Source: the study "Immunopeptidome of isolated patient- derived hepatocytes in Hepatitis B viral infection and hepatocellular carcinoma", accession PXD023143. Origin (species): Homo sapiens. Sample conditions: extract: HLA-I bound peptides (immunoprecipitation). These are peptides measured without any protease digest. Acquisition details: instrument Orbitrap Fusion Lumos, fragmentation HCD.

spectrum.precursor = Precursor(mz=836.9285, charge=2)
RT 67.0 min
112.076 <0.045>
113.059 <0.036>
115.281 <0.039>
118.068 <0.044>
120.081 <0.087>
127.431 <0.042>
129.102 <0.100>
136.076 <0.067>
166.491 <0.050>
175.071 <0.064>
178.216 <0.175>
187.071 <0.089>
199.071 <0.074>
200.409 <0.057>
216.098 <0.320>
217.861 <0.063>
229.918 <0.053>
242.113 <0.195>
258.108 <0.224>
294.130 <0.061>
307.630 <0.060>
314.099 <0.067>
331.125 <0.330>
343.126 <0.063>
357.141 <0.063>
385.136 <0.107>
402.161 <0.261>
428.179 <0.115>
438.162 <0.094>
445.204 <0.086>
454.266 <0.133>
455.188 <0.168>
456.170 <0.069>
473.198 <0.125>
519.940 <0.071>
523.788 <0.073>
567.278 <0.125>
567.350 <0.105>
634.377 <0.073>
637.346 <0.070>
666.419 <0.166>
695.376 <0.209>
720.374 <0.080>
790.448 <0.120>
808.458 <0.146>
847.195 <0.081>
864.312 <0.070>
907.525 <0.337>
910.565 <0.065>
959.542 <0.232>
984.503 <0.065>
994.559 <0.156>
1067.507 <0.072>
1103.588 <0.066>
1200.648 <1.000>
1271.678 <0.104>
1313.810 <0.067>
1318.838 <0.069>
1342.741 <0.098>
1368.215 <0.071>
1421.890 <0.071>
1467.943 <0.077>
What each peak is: 175.071: int. SS, 187.071: int. DA, 199.071: b2-NH3, 216.098: b2, 242.113: int. PGS, 258.108: int. DAA, 294.130: y3, 314.099: b3-NH3, 331.125: b3, 385.136: b4-NH3, 402.161: b4, 445.204: a5, 454.266: int. PLDK, 455.188: b5-H2O, 456.170: b5-NH3, 473.198: b5, 523.788: y10^2, 567.278: int. PGSPLD, 567.350: int. PLDKL, 634.377: y6, 666.419: int. PLDKLV, 720.374: y15-H2O^2, 959.542: y9, 1103.588: y11, 1200.648: y12, 1271.678: y13
Call: SQDAAPGSPLDKLVSST - 90%
Molecular formula: C70H117N19O28 | Protein: Hydroxymethylglutaryl-CoA synthase, mitochondrial (HMGCS2, P54868) | Protein positions: 426-442 | Species: Homo sapiens | Measured neutral mass: 1671.842 Da | Order taken from the database: S1-Q2, P9-D11, K12-V14, S15-T17